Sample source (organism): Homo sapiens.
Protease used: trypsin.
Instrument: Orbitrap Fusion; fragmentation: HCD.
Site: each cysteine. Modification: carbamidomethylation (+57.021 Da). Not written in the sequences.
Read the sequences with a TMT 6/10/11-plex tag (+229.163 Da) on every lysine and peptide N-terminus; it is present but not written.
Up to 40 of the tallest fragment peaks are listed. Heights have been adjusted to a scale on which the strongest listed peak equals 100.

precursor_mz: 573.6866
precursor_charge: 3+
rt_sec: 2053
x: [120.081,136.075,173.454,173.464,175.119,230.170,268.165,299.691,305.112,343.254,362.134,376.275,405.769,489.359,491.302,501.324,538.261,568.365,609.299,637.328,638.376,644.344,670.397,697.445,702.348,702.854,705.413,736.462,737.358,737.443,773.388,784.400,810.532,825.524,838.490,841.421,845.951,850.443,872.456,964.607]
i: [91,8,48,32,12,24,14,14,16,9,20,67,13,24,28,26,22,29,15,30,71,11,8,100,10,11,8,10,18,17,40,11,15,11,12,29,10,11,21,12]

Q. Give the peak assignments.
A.
- y(1) +K, 376.275
- y(2) +D, 491.302
- y(3) +F, 638.376
- y(4) +V, 737.443
- y(5) +T, 838.490
- b(3) +ASL, 501.324
- b(5) +PV, 697.445
- b(6) +I, 810.532
- b(8)-H2O, 964.607
- imm(F), 120.081
- whole tag, 230.170

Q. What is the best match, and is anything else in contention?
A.
- ASLPVIATVFDK (0.99)

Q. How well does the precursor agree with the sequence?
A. Theoretical m/z = 573.6867, thus error = -0.3 ppm.

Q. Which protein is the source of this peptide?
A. Regulator of MON1-CCZ1 complex (RMC1, Q96DM3), residues 404 to 415.

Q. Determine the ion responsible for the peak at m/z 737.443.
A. The identity of the m/z 737.443 peak is y(4): the last 4 residues (VFDK), charge 1+.